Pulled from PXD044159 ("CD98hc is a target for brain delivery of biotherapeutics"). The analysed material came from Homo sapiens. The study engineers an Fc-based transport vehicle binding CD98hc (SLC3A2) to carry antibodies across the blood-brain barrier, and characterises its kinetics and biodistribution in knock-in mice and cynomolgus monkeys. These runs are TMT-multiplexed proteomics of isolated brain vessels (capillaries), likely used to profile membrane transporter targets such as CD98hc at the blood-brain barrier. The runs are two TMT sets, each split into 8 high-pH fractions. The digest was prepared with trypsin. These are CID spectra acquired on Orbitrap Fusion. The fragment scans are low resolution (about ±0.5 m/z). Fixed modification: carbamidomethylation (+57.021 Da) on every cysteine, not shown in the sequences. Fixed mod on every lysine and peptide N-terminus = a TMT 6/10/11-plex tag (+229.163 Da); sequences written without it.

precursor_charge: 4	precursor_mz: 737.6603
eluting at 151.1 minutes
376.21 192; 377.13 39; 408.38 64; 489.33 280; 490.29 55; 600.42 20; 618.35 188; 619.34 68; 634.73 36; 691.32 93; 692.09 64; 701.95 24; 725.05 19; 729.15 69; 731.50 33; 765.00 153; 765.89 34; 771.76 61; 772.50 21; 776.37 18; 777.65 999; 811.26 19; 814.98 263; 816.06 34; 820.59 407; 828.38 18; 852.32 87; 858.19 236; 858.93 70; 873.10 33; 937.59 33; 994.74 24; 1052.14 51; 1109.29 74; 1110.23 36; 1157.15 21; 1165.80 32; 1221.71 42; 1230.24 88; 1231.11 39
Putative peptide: DLKPENLLFTDENDNLEIK
Reliability: confident, 99%
Alternative assignments: none
Mods: only the fixed ones; Molecular formula: C123[13C]12H218N27[15N]3O42; Monoisotopic mass: 2946.6159 Da; Mass error: -1.3 ppm; Bond coverage: 11 of 18; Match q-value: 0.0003; Protein's organism: Homo sapiens; Precursor neutral mass: 2946.612 Da; Residues the ladder does not order: D1-K3, P4-L8, T10-D11
Fragment ions: y1 = 376.21, y2 = 489.33, y3 = 618.35, y4 = 731.50, b3++ = 408.38, b8++ = 691.32, b9++ = 765.00, b11++ = 873.10, b12++ = 937.59, b13++ = 994.74, b14++ = 1052.14, b15++ = 1109.29, b16++ = 1165.80, b16+++ = 777.65, b17++ = 1230.24, b17+++ = 820.59, y3-H2O = 600.42, y1 isotope = 377.13, y2 isotope = 490.29, y3 isotope = 619.34